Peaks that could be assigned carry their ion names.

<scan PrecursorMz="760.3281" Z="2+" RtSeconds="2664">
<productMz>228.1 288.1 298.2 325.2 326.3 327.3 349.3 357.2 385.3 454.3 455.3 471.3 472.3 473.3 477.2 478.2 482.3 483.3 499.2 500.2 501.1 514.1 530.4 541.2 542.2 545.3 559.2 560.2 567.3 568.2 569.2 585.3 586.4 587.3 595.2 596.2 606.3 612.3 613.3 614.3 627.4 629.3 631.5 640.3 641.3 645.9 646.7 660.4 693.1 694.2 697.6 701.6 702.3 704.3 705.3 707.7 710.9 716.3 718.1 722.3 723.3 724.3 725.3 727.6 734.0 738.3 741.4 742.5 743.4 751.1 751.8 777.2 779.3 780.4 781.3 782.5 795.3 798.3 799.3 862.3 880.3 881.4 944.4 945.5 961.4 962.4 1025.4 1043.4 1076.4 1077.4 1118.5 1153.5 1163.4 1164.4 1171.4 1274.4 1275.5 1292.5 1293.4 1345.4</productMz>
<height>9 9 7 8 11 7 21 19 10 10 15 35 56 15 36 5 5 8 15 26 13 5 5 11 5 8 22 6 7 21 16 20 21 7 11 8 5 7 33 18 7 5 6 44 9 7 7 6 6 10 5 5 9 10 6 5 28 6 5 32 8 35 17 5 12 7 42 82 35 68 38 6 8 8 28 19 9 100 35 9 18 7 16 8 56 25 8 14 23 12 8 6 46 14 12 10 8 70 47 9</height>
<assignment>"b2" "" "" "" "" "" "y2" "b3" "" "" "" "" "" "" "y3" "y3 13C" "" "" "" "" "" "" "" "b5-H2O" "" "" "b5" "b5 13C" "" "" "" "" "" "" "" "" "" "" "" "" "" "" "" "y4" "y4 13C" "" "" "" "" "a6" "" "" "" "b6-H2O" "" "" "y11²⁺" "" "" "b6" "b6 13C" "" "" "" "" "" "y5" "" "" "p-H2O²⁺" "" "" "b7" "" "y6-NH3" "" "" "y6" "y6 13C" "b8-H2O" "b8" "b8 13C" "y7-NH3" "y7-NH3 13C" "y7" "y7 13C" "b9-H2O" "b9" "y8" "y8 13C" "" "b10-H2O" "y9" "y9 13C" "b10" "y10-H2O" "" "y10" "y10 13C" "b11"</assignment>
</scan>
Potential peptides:
1. VQESDYGTYQC(+71.04)R	probable
Modified residues: propionamide on C11
Formula: C63H94N18O24S
Monoisotopic mass: 1518.6409 Da
Share of listed intensity explained: 54%
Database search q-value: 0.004

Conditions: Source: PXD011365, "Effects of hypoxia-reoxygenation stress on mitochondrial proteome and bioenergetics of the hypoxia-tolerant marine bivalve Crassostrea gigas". Sample species: Magallana gigas. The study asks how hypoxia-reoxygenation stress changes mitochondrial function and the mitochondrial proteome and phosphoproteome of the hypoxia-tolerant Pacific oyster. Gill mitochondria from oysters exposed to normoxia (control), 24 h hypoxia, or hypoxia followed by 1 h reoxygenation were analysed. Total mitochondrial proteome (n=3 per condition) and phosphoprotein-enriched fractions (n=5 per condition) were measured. The sample was digested using trypsin. The fragments were produced by CID. MS2 resolution: low (0.5 m/z tolerance).